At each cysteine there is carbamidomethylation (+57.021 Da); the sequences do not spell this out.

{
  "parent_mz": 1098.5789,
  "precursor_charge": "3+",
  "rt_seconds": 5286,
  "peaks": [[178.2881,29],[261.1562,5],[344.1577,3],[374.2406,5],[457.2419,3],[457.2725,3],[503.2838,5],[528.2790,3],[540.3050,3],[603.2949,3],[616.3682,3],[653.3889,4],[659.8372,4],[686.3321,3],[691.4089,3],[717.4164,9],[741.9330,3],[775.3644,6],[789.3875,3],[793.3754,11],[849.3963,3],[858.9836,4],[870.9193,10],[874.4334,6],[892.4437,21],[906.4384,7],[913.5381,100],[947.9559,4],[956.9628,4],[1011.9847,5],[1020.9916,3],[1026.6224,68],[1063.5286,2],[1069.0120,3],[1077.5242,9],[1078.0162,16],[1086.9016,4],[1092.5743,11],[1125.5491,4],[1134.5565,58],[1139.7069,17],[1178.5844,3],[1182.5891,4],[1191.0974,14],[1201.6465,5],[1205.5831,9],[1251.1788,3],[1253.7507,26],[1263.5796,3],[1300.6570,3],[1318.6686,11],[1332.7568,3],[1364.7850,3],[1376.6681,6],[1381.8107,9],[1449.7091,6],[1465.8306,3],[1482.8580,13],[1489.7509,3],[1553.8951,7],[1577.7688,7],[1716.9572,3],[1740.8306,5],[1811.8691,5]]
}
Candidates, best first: {"VAFTGSTEVGQQIMQYATQNIIPVTLELGGK": 0.99}
Molecular formula: C146H237N37O47S
Precursor mass error: +4.1 ppm
Bond coverage: 19 of 30
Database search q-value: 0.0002
Source protein: Aldehyde dehydrogenase B (aldB, P37685)
Position in protein: 242-272
Organism: Escherichia coli
Neutral mass: 3292.715 Da
Assignments:
261.16 y3
344.16 internal TQN
374.24 y4
457.24 internal TQNI
457.27 y9 2+
503.28 y5
540.31 internal PVTLE
616.37 y6
653.39 internal PVTLEL
691.41 y13 2+
717.42 y7
741.93 y14 2+
775.36 b8-H2O
793.38 b8
858.98 y16 2+
874.43 b9-H2O
892.44 b9
913.54 y9
1026.62 y10
1077.52 b11
1092.57 precursor-H2O 3+
1139.71 y11
1201.65 y22 2+
1205.58 b12
1251.18 y23 2+
1253.75 y12
1300.66 b13-H2O
1318.67 b13
1364.79 y13-NH3
1381.81 y13
1449.71 b14
1465.83 y14-NH3
1482.86 y14
1553.90 y15
1577.77 b15
1716.96 y16
1740.83 b16
1811.87 b17

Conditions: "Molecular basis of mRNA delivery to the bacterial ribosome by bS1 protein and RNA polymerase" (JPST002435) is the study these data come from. The sample analysed here came from Escherichia coli. Sample details: fraction: peptide SEC fraction 6. The sample was digested using trypsin. Instrument used: Orbitrap Fusion Lumos. Fragmentation used: HCD.